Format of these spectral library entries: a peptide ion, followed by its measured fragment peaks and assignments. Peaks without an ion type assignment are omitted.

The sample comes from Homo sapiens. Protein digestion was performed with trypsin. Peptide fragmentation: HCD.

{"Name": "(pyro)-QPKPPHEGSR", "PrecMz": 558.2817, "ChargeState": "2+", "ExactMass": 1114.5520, "peak_mz": [181.096, 209.091, 319.172, 337.185, 341.665, 390.192, 430.205, 434.237, 448.212, 454.239, 549.277, 549.772, 585.273, 682.325, 779.374], "height": [137, 69, 201, 47, 81, 306, 42, 88, 61, 139, 157, 94, 53, 533, 999], "ann": ["a2", "b2", "y3", "b3", "y6(2+)", "y7(2+)", "y4-H2O", "b4", "y4", "y8(2+)", "precursor-H2O(2+)", "precursor-NH3(2+)", "y5", "y6", "y7"]}
Match probability: 99%

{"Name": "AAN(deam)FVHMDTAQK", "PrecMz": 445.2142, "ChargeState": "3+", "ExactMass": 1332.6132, "peak_mz": [110.072, 115.087, 120.082, 129.103, 130.087, 143.082, 147.113, 235.109, 237.136, 257.161, 258.146, 263.104, 275.173, 334.141, 346.210, 362.171, 384.135, 415.697, 421.534, 447.258, 465.232, 499.233, 538.765, 562.286, 587.277, 587.769, 596.280, 622.791, 631.798, 693.327, 830.386, 929.457, 988.421], "height": [37, 537, 28, 79, 40, 375, 100, 93, 27, 18, 29, 128, 29, 22, 24, 25, 11, 186, 15, 89, 160, 52, 145, 60, 40, 95, 999, 27, 456, 168, 227, 46, 17], "ann": ["Imm-H", "a2", "Imm-F", "y1-H2O", "y1-NH3", "b2", "y1", "N(deam)F-CO internal", "VH internal", "y2-H2O", "y2-NH3", "N(deam)F internal", "y2", "AN(deam)F internal", "y3", "N(deam)FV internal", "HMD internal", "y7(2+)", "y11(3+)", "y4", "y8(2+)", "N(deam)FVH internal", "y9(2+)", "y5", "y10-H2O(2+)", "y10-NH3(2+)", "y10(2+)", "y11-H2O(2+)", "y11(2+)", "y6", "y7", "y8", "b9"]}
Match probability: 99%